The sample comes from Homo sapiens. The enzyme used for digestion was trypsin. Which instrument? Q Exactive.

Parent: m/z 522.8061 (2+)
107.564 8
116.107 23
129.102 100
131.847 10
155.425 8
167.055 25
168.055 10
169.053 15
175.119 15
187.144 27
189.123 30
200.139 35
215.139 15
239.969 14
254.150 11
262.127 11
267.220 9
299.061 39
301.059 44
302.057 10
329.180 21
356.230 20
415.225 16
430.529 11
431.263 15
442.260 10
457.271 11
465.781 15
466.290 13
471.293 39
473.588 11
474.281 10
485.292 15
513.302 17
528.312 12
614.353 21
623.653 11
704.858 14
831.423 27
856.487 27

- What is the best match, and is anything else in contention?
  AKELATK[GG]LG, probability 0.99

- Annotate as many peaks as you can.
    189.123 y(2)
  431.263 y(3)
  200.139 b(2)
  329.180 b(3)
  442.260 b(4)
  513.302 b(5)
  614.353 b(6)
  856.487 b(7)
  485.292 b(8)^2
  528.312 int(LATK[GG])

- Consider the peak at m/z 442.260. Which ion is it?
  At m/z 442.260: b(4), corresponding to the first 4 residues (AKEL), charge 1+.